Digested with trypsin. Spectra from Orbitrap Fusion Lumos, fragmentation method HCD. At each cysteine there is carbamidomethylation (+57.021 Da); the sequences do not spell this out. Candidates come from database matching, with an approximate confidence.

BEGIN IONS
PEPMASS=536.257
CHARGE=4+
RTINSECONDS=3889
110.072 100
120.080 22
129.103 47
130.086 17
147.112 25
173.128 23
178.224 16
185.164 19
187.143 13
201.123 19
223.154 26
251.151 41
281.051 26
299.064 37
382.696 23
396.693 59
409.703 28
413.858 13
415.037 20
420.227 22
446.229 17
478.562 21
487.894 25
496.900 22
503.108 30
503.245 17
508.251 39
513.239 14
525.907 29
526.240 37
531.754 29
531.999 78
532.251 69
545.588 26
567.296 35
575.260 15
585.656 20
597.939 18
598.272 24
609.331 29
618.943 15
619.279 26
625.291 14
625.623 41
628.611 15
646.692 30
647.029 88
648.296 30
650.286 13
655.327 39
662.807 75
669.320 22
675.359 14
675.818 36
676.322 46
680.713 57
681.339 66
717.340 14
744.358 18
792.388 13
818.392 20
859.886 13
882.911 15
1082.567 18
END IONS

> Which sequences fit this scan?
1) HLQEFHVNGFDHNFCLK (prob. 0.99)

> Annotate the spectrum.
imm H 110.072
p-NH3++++ 531.999
b11++ 662.807
p-NH3++++ M+1 532.251
y5 681.339
b6++ 396.693
y1-H2O 129.103
y11++ M+1 676.322
b2 251.151
b4 508.251
b5 655.327
b13+++ M+1 526.240
y11++ 675.818
y4 567.296
b13+++ 525.907
b9++ 531.754
y6++ 409.703
y13+++ 545.588
a2 223.154
y1 147.112
b12+++ 487.894
imm F 120.080
y3 420.227
y6 818.392
b7++ 446.229
b8++ 503.245
y1-NH3 130.086

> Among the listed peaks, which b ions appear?
b2, b4, b5, b6, b7, b8, b9, b11, b12 and b13.

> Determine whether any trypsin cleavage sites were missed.
No site was missed.